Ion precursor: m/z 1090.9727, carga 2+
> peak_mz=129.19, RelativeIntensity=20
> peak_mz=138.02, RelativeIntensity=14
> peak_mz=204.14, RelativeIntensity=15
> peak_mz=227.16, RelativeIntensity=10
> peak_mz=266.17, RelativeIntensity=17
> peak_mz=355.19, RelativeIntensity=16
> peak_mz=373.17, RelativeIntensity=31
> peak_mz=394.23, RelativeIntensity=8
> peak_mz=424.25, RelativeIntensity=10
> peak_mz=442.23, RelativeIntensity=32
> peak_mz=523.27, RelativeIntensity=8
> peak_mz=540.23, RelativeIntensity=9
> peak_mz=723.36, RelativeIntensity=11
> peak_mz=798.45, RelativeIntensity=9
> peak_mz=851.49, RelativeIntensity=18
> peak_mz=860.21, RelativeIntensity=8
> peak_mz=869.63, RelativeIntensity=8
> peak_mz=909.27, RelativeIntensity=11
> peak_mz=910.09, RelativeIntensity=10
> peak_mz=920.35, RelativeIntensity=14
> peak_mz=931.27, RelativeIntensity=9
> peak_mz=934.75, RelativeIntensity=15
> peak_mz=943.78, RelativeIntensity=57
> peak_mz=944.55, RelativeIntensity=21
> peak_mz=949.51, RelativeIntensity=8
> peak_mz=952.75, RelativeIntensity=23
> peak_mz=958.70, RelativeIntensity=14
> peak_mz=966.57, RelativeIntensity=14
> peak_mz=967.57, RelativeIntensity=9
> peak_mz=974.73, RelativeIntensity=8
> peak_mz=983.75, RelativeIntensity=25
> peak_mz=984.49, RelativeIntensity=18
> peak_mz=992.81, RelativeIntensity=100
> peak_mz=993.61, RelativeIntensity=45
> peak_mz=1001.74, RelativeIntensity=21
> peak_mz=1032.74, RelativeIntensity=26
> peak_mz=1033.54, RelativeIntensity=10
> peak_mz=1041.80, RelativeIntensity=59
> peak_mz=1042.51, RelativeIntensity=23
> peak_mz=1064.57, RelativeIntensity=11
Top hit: no reliable match
Measured neutral mass: 2179.931 Da

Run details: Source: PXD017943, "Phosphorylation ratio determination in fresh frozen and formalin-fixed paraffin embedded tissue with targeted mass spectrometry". The sample under study is from Homo sapiens. Sample conditions: material: fresh frozen brain tissue; clinical group: normal brain. Measured on Orbitrap Fusion Lumos. Fragment m/z values are accurate only to about 0.5.